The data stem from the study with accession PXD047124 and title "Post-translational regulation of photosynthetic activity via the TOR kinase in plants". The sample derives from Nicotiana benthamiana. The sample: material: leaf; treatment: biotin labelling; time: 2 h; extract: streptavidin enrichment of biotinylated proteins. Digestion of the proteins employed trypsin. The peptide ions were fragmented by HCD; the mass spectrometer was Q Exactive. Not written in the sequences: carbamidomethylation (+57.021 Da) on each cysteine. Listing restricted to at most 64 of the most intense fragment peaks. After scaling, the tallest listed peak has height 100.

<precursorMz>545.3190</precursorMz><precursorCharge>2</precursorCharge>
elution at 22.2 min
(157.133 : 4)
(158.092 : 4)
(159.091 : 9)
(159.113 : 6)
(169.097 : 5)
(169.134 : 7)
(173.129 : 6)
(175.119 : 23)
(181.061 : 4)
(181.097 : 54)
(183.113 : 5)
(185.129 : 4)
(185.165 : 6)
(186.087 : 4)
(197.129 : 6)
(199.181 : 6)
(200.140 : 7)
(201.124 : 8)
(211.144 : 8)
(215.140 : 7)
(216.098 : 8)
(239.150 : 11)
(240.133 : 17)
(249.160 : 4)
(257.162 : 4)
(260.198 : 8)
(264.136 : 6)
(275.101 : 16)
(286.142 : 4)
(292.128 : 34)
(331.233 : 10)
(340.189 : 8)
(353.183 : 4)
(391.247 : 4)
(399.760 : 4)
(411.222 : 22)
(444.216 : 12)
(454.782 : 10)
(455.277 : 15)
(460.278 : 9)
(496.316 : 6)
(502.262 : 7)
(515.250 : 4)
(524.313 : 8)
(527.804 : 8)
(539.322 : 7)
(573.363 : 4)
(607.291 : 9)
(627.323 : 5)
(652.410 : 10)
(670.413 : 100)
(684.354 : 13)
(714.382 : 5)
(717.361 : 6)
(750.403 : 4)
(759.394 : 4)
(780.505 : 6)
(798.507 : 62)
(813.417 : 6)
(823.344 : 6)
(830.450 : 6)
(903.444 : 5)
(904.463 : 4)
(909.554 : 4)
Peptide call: YQKPLEALK
Posterior probability: 0.99
Modifications: none; Theoretical neutral mass: 1088.6230 Da; Precursor mass error: +0.4 ppm; Explained intensity: 53%; Backbone bonds with an ion: 6 of 8; Order not fixed by the main ion series: Y1-Q2, L8-K9
Peak annotations: y6 670.413, y7 798.507, b2 292.128, PLEA internal 411.222, b2-17 275.101, y8-17(2+) 455.277, y6-18 652.410, y3 331.233, y8-18(2+) 454.782, y4 460.278, y2 260.198, PL internal 211.144, PLE internal 340.189, a2 264.136, y7-18 780.505, b7-17 813.417, b7 830.450, y5 573.363, AL internal 185.129, y8-17 909.554, y7(2+) 399.760, QK internal 257.162, AL-28 internal 157.133, b6 759.394, y7-17(2+) 391.247